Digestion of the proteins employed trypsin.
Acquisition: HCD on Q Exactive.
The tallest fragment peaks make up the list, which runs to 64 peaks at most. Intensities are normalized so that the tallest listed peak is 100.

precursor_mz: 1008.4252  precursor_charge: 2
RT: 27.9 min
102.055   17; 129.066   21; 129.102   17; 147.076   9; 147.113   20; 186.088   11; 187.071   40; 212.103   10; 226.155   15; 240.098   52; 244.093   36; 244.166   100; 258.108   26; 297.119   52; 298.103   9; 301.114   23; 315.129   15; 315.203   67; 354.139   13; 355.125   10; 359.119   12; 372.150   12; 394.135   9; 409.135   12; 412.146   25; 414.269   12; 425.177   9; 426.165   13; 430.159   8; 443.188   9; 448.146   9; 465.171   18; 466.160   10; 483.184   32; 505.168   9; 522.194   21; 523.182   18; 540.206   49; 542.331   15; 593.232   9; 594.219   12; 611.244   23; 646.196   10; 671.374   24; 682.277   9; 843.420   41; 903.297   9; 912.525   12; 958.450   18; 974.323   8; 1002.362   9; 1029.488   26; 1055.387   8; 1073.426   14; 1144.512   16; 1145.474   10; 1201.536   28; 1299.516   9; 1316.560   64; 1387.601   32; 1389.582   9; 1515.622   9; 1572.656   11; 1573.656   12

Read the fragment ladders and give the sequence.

The precursor at m/z 1008.4252, charge 2+, has a neutral mass of 2014.836 Da.

The y series is read from the C-terminus and starts from water plus a proton (19.018):
y1 147.113: +128.095 = K
y2 244.166: +97.053 = P
y3 315.203: +71.037 = A
y4 414.269: +99.066 = V
y5 542.331: +128.062 = Q
y6 671.374: +129.043 = E
y8 843.420: +172.046 = a gap that could be D + G
y9 958.450: +115.030 = D
y10 1029.488: +71.038 = A
y11 1144.512: +115.024 = D
y12 1201.536: +57.024 = G
y13 1316.560: +115.024 = perhaps D
y14 1387.601: +71.041 = A
Subtracting the last y ion from MH+: 628.24 = a stretch that the mass alone does not identify

Start at 1.007 (a proton) and follow the b series from the N-terminus:
b2 258.108: +257.101 = a gap that could be A + W, or E + Q
b3 315.129: +57.021 = G

From b 315.129, y 1387.601 and the neutral mass: 314.12 = a gap that could be Q + W

Together the steps give [257.101]G[314.12]A[115.024]GDAD[172.046]EQVAPK, with each open stretch written as its mass.

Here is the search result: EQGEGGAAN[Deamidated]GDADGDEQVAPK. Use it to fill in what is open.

EQ accounts for the 257.101 gap (calc. 257.101).
EGGA accounts for the 314.12 gap (calc. 314.123).
N[Deamidated] accounts for the 115.024 gap (calc. 115.027).
GD accounts for the 172.046 gap (calc. 172.048).
The peptide's calculated mass is 2014.835 Da.

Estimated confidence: 99%
Peaks accounted for: 244.166 is y2+, 315.203 is y3+, 1316.560 is y13+, 240.098 is b2-H2O+, 297.119 is b3-H2O+, 540.206 is b6-H2O+, 843.420 is y8+, 187.071 is int GE, 244.093 is int GEG, 1387.601 is y14+, 483.184 is b5-H2O+, 1201.536 is y12+, 1029.488 is y10+, 258.108 is b2+, 671.374 is y6+, 611.244 is b7-H2O+, 301.114 is int GEGG, 129.066 is int GA, 147.113 is y1+, 958.450 is y9+, 102.055 is a1+, 129.102 is y1-H2O+, 1144.512 is y11+, 226.155 is y2-H2O+, 542.331 is y5+, 315.129 is b3+, 426.165 is b4-H2O+, 414.269 is y4+, 359.119 is int AN[Deamidated]GD, 372.150 is int QGEG, 186.088 is int QG, 1299.516 is y13-NH3+, 682.277 is b8-H2O+, 298.103 is b3-NH3+, 430.159 is int GDEQ